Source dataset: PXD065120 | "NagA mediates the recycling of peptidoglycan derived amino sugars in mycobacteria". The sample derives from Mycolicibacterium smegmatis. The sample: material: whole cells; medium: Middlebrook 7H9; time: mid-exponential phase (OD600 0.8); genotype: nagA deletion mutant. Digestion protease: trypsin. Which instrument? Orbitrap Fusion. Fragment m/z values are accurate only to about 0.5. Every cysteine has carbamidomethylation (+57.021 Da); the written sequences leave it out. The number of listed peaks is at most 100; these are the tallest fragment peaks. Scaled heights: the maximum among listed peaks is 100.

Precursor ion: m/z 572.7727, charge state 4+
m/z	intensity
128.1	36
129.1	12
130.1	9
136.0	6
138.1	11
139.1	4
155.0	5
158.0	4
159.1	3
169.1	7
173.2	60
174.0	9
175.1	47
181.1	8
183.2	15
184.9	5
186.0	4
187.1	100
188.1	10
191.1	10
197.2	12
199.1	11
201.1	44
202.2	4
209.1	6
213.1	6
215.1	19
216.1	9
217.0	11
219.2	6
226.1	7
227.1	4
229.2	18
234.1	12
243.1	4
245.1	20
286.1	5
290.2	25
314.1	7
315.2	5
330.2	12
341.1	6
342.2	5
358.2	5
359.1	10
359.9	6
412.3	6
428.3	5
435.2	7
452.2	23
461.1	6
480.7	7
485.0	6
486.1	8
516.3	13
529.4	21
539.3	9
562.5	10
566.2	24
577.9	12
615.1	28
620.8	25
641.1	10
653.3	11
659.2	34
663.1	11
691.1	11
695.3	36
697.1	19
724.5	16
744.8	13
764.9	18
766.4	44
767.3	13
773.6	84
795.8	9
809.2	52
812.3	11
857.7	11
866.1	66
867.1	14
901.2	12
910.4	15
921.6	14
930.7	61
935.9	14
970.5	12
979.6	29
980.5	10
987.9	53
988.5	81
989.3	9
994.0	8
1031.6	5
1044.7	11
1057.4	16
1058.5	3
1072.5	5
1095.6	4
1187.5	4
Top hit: VTLDENAGFRQPGHAEFEDR (confidence 0.99)
Formula: C98H146N30O34
Calculated monoisotopic mass: 2287.0618 Da
Precursor mass error: -0.0 ppm
Protein match: Succinate--CoA ligase [ADP-forming] subunit beta (sucC, A0R3M4)
Position in protein: 208-227
Protein's organism: Mycolicibacterium smegmatis
Order not shown by the fragments: V1-T2, F9-Q11, F17-E18
Marked peaks:
173.2  a2
175.1  y1
183.2  b2-H2O
201.1  b2
290.2  y2
314.1  b3
452.2  y7^2+
480.7  y8^2+
529.4  y9^2+
566.2  y4
577.9  y15^3+
620.8  y16^3+
659.2  y17^3+
695.3  y5
744.8  y12^2+
766.4  y6
767.3  y6 13C
773.6  y13^2+
809.2  y14^2+
866.1  y15^2+
921.6  y16-H2O^2+
930.7  y16^2+
987.9  y17^2+
1044.7  y18^2+
1057.4  y9 or b19^2+